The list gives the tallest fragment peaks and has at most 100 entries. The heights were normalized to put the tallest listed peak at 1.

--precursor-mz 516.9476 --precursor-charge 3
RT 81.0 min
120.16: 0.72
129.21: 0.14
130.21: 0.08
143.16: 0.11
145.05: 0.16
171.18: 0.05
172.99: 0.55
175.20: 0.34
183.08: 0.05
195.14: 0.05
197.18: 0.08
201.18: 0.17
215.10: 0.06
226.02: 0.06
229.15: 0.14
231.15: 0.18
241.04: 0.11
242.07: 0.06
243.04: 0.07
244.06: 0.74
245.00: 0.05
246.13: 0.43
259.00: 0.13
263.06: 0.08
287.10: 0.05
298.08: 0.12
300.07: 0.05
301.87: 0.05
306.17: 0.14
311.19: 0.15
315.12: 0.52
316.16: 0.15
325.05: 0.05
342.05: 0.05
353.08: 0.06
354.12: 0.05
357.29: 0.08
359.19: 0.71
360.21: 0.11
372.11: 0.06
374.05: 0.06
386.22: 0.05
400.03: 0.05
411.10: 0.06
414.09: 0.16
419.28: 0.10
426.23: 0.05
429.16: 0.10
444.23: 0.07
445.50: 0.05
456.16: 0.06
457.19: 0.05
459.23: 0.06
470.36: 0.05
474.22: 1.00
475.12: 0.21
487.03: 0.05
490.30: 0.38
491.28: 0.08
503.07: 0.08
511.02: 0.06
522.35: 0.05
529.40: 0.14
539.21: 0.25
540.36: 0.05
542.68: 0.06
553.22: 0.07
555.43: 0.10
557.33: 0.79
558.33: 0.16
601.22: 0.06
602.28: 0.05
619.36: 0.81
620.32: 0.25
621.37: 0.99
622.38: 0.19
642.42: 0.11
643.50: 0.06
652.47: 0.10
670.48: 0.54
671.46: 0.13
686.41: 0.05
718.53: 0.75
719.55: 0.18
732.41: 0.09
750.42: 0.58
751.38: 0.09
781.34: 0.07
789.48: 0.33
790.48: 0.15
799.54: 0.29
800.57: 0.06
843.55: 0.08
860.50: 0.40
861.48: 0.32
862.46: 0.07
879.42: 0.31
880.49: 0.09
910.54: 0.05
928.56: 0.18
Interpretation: KLDSLLEEFDIAR [99%]
Modified residues: none | Calculated monoisotopic mass: 1547.8195 Da | Share of listed intensity explained: 46% | Backbone bonds with an ion: 10 of 12 | Neutral mass: 1547.821 Da | Residues whose order the peaks leave open: K1-D3
Identified fragments:
120.16 → imm F
175.20 → y1
229.15 → y2-NH3
246.13 → y2
311.19 → y5++
357.29 → b3
359.19 → y3
360.21 → y3 isotope
426.23 → b4-H2O
444.23 → b4
474.22 → y4
475.12 → y4 isotope
529.40 → b9-H2O++ or a5
557.33 → b5
558.33 → b5 isotope
621.37 → y5
622.38 → y5 isotope
652.47 → b11++ or b6-H2O
670.48 → b6
671.46 → b6 isotope
732.41 → y6-H2O
750.42 → y6
751.38 → y6 isotope
799.54 → b7
800.57 → b7 isotope
879.42 → y7
880.49 → y7 isotope
910.54 → b8-H2O
928.56 → b8

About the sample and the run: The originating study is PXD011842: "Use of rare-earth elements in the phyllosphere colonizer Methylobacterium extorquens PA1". Sample origin: Methylorubrum extorquens PA1. The sample: strain: PA1; material: bacterial cells. Protease: trypsin. Mass spectrometer: Orbitrap Fusion. Fragmentation method: HCD. Fragments were measured at unit resolution, so match them within 0.5 m/z.